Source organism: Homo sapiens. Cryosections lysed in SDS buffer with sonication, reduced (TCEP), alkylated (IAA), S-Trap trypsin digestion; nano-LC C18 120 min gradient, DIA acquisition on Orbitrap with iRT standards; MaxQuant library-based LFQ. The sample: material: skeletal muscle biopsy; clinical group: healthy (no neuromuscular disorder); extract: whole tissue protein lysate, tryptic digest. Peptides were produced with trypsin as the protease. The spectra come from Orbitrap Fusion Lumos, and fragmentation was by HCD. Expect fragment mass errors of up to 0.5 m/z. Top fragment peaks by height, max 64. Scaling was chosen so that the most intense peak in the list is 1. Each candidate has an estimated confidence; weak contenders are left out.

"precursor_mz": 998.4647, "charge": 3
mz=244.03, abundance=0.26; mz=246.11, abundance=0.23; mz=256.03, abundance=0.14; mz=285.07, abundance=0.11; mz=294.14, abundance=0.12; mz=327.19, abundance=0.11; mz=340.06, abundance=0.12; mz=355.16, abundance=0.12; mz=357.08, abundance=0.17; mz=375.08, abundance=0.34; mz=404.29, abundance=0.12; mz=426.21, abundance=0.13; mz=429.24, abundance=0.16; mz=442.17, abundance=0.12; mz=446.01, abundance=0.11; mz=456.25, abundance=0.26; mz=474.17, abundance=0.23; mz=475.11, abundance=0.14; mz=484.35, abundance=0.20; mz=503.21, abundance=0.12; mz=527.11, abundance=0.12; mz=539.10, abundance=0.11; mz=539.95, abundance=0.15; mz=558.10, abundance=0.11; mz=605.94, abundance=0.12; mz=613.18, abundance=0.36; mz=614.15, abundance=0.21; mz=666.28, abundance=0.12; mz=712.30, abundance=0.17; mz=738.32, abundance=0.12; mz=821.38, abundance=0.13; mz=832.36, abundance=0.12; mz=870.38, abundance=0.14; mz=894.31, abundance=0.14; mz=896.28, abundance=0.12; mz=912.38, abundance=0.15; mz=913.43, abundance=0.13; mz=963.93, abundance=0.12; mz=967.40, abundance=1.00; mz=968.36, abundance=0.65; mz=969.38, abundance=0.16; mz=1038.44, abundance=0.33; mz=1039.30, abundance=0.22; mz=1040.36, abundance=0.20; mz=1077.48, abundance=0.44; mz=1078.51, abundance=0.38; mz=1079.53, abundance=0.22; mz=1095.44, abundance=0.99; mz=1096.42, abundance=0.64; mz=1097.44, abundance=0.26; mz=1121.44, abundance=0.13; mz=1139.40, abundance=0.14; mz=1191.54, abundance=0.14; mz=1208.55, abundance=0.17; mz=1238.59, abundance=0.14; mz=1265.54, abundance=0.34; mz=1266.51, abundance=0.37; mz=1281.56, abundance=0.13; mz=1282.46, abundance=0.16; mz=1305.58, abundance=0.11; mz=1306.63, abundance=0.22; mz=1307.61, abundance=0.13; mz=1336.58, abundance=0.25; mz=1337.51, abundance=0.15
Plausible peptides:
1. ENMVYQFQVAAMNMAGLGAPSAVSECFK (99%)
Precursor error: +4.4 ppm; Share of listed intensity explained: 60%; Bond coverage: 16 of 27; From protein: Myomesin-1 (MYOM1, P52179); Species: Homo sapiens; Precursor neutral mass: 2992.372 Da
Annotated peaks:
b2 244.03
y2 294.14
b3-H2O 357.08
b3 375.08
b4 474.17
y9^2 484.35
y5 613.18
y6 712.30
y8 870.38
b7-H2O 894.31
b7 912.38
y9 967.40
y9 13C 968.36
y10 1038.44
y10 13C 1039.30
y11-H2O 1077.48
y11-H2O 13C 1078.51
y11 1095.44
y11 13C 1096.42
b9-H2O 1121.44
b9 1139.40
y12-NH3 or b23^2 1191.54
y12 1208.55
y13 1265.54
b11 1281.56
y14 1336.58
y14 13C 1337.51